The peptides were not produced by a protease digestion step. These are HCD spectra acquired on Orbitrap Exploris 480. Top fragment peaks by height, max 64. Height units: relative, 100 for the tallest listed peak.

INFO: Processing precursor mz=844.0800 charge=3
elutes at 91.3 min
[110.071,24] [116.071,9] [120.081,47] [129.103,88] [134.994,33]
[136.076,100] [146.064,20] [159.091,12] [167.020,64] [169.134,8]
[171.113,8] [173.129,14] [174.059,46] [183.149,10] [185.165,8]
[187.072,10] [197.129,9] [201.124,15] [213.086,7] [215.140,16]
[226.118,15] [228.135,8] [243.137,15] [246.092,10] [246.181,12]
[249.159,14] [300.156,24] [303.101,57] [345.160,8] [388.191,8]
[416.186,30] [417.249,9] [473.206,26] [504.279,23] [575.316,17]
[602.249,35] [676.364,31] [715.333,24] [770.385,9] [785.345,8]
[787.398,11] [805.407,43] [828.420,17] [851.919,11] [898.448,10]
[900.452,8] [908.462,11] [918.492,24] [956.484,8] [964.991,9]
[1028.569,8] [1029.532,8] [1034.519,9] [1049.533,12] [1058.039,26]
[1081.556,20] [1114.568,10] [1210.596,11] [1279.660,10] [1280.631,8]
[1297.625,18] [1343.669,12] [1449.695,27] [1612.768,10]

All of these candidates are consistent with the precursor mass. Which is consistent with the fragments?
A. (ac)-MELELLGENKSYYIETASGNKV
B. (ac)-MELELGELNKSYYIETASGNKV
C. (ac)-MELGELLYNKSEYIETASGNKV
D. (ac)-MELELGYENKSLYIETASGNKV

Choose C, (ac)-MELGELLYNKSEYIETASGNKV.

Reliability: strong
Fragment assignments: 246.181: y_2; 417.249: y_4; 504.279: y_5; 575.316: y_6; 676.364: y_7; 805.407: y_8; 918.492: y_9; 1081.556: y_10; 1210.596: y_11; 1297.625: y_12; 770.385: y_14 2+; 851.919: y_15 2+; 908.462: y_16 2+; 1029.532: y_18 2+; 1058.039: y_19 2+; 1114.568: y_20 2+; 174.059: b_1; 303.101: b_2; 416.186: b_3; 473.206: b_4; 602.249: b_5; 715.333: b_6; 828.420: b_7; 1449.695: b_12; 1612.768: b_13; 787.398: y_8-H2O; 956.484: y_17-NH3 2+; 1049.533: y_19-NH3 2+; 146.064: a_1; 388.191: a_3; 171.113: int(LG); 187.072: int(GE); 300.156: int(ELG); 136.076: immonium Y